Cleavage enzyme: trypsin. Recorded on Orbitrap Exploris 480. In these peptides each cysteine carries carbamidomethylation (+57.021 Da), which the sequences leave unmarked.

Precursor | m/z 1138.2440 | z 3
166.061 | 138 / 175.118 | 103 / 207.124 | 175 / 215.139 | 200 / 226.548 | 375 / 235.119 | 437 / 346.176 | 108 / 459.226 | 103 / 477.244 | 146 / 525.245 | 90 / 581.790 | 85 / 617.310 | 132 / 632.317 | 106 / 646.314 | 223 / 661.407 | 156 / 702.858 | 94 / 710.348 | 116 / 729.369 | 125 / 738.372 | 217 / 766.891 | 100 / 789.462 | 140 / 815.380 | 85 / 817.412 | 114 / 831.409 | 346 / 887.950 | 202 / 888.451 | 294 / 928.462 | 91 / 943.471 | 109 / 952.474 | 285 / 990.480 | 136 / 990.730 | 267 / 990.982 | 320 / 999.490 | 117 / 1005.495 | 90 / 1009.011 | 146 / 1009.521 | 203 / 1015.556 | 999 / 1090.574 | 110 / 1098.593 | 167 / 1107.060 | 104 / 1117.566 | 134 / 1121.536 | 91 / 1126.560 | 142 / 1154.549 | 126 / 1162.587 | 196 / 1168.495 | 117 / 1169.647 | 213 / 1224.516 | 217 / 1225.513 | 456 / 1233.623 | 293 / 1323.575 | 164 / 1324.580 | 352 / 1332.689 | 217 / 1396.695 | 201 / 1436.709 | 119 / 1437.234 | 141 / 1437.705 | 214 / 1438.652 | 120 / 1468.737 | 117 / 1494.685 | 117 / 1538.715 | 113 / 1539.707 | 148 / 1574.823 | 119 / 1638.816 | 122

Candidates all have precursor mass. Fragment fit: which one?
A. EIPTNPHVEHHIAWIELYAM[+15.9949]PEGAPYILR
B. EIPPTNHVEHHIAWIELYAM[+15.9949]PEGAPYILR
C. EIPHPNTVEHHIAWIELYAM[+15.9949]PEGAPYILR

C, i.e. EIPHPNTVEHHIAWIELYAM[+15.9949]PEGAPYILR.

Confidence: 99%
Ion assignments:
  175.118 y1
  661.407 y5
  789.462 y7
  1015.556 y9
  1162.587 y10
  581.790 y10^2
  1233.623 y11
  617.310 y11^2
  1396.695 y12
  1638.816 y14
  1468.737 y25^2
  477.244 b4
  888.451 b8
  1154.549 b10
  646.314 b11^2
  702.858 b12^2
  738.372 b13^2
  831.409 b14^2
  887.950 b15^2
  952.474 b16^2
  1009.011 b17^2
  1098.593 y10-CH4SO
  1332.689 y12-CH4SO
  1574.823 y14-CH4SO
  459.226 b4-H2O
  999.490 b9-H2O
  729.369 b13-H2O^2
  943.471 b16-H2O^2
  1117.566 b19-NH3^2
  215.139 a2
  1126.560 a10
  207.124 internal PH-CO
  235.119 internal PH
  1009.521 b17^2+i